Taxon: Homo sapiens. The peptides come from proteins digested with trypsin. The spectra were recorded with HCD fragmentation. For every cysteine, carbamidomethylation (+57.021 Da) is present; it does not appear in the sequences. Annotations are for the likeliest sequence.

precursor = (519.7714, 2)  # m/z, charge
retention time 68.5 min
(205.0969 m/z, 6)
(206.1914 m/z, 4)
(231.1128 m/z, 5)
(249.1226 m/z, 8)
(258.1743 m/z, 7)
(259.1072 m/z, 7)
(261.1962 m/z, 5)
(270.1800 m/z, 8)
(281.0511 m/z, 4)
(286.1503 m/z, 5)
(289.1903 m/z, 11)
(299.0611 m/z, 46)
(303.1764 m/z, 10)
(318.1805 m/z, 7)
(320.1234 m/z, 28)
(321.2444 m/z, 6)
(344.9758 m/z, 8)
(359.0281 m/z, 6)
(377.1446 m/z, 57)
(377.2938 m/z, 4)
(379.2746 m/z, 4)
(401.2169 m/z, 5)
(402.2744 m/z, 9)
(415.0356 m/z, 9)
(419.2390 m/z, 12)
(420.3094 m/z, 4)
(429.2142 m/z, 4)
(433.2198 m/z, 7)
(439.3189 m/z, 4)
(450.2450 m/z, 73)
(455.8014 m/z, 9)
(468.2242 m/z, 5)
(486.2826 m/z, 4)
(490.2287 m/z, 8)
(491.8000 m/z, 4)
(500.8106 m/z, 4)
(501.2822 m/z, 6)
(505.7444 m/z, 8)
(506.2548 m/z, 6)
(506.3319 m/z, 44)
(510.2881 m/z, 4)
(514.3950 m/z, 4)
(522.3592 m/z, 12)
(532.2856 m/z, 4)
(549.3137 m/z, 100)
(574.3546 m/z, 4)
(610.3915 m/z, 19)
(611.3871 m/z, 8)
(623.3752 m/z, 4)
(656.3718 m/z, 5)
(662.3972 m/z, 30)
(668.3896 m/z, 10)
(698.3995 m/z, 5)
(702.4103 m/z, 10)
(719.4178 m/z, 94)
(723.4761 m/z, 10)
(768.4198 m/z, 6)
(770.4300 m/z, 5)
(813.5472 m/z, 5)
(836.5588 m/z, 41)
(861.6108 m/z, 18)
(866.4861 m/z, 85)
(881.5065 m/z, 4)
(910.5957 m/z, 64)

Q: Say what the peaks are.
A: y2 (303.1764) | y3 (450.2450) | y4 (549.3137) | y5 (662.3972) | y6 (719.4178) | y7 (866.4861) | b2 (320.1234) | b3 (377.1446) | b4 (490.2287) | y2-NH3 (286.1503) | y3-NH3 (433.2198) | y4-NH3 (532.2856) | FG internal (205.0969) | GLV internal (270.1800) | FGL internal (318.1805)

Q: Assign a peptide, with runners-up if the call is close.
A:
1) [Carbamyl]-EFGLVFQR (confidence 99%)